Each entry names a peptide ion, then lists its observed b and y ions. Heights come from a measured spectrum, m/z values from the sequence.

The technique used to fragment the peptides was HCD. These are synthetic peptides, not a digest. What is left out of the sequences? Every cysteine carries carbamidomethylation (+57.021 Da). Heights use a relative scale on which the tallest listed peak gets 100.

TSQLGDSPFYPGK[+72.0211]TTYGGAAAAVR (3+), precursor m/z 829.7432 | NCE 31
175.119 → 21 "y1"; 189.087 → 3 "b2"; 274.187 → 8 "y2";
317.146 → 16 "b3"; 345.224 → 9 "y3"; 416.262 → 8 "y4";
418.225 → 5 "y9^2"; 430.230 → 9 "b4"; 468.749 → 1 "y10^2";
487.251 → 4 "b5"; 487.299 → 13 "y5"; 519.272 → 2 "y11^2";
558.336 → 5 "y6"; 602.278 → 6 "b6"; 615.357 → 21 "y7";
619.330 → 6 "y12^2"; 672.379 → 100 "y8"; 689.310 → 10 "b7";
696.367 → 63 "y14^2"; 725.846 → 1 "b13^2"; 776.370 → 1 "b14^2";
777.899 → 11 "y15^2"; 835.442 → 64 "y9"; 851.433 → 1 "y16^2";
899.960 → 2 "y17^2"; 908.425 → 1 "b16^2"; 933.431 → 11 "b9";
936.490 → 38 "y10"; 943.476 → 1 "y18^2"; 965.447 → 1 "b18^2";
1000.965 → 1 "b19^2"; 1000.989 → 1 "y19^2"; 1037.537 → 42 "y11";
1072.003 → 1 "b21^2"; 1096.495 → 15 "b10"; 1193.547 → 1 "b11";
1237.654 → 4 "y12"; 1250.569 → 1 "b12"; 1294.675 → 8 "y13";
1391.728 → 17 "y14"; 1450.685 → 1 "b13"; 1554.791 → 1 "y15";
1652.780 → 1 "b15"; 1701.859 → 1 "y16"; 1815.844 → 1 "b16"

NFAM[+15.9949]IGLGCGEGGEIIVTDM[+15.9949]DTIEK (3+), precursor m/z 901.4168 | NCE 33
147.113 → 100 "y1"; 262.119 → 35 "b2"; 276.155 → 33 "y2";
333.156 → 32 "b3"; 389.239 → 29 "y3"; 480.191 → 57 "b4";
490.287 → 31 "y4"; 1037.454 → 36 "b10"; 1280.540 → 52 "b13"

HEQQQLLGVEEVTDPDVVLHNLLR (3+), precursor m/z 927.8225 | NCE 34
175.119 → 28 "y1"; 267.109 → 14 "b2"; 288.203 → 7 "y2";
326.146 → 6 "b5^2"; 326.698 → 6 "y5^2"; 382.688 → 8 "b6^2";
383.240 → 3 "y6^2"; 395.167 → 4 "b3"; 401.287 → 5 "y3";
439.230 → 6 "b7^2"; 467.741 → 12 "b8^2"; 482.309 → 6 "y8^2";
515.330 → 18 "y4"; 517.275 → 4 "b9^2"; 523.226 → 10 "b4";
581.796 → 3 "b10^2"; 588.348 → 30 "y10^2"; 651.284 → 26 "b5";
652.389 → 32 "y5"; 696.386 → 4 "y12^2"; 764.369 → 36 "b6";
765.473 → 37 "y6"; 864.541 → 25 "y7"; 877.453 → 39 "b7";
934.474 → 36 "b8"; 963.610 → 22 "y8"; 1033.542 → 23 "b9";
1078.637 → 11 "y9"; 1162.585 → 12 "b10"; 1175.690 → 100 "y10";
1290.716 → 20 "y11"; 1291.628 → 9 "b11"; 1390.696 → 5 "b12";
1391.764 → 30 "y12"; 1490.833 → 5 "y13"; 1606.771 → 7 "b14"

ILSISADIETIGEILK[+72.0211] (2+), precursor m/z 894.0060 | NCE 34
227.175 → 81 "b2"; 314.207 → 64 "b3"; 700.388 → 9 "b7";
974.540 → 54 "y8"; 1087.625 → 34 "y9"; 1202.651 → 51 "y10";
1273.689 → 55 "y11"; 1360.721 → 100 "y12"; 1473.805 → 9 "y13";
1560.837 → 38 "y14"